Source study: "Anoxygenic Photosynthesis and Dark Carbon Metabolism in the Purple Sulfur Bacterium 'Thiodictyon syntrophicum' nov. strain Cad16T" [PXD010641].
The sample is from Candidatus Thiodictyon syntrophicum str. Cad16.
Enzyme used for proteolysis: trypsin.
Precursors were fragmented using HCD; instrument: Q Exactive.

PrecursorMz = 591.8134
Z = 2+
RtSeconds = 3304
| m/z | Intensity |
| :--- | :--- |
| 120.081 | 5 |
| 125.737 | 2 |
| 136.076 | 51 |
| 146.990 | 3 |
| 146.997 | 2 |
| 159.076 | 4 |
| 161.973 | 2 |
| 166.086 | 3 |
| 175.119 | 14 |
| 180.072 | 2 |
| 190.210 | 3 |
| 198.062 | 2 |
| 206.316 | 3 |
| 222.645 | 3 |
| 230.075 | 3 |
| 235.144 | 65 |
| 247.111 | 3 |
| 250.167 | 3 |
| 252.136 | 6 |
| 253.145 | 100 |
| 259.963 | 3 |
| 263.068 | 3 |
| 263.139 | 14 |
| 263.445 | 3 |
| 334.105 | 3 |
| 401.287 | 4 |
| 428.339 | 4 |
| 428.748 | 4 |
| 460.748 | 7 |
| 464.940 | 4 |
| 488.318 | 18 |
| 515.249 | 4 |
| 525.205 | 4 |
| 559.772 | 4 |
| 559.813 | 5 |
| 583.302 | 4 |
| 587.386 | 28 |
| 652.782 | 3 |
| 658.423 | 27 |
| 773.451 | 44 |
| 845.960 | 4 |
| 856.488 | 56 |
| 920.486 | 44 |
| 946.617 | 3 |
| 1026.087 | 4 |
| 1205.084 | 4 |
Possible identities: {"YVM(+15.99)DAVSLIR": 0.99}
Modified residues: oxidation on M3
Elemental formula: C52H87N13O16S
Backbone bonds with an ion: 7 of 9
Source protein: Uroporphyrinogen decarboxylase (hemE, A0A2K8U868)
Protein positions: 123-132
Protein's organism: Candidatus Thiodictyon
Peak annotations: Y immonium = 136.076; y1+ = 175.119; a2+ = 235.144; internal VM(+15.99) = 247.111; internal M(+15.99)D = 263.068; b2+ = 263.139; internal M(+15.99)DA = 334.105; y3+ = 401.287; y8-CH4SO++ = 428.748; y8++ = 460.748; y4+ = 488.318; b4+ = 525.205; parent-CH4SO++ = 559.813; parent-NH3++ = 583.302; y5+ = 587.386; y6+ = 658.423; y7+ = 773.451; y8-CH4SO+ = 856.488; y8+ = 920.486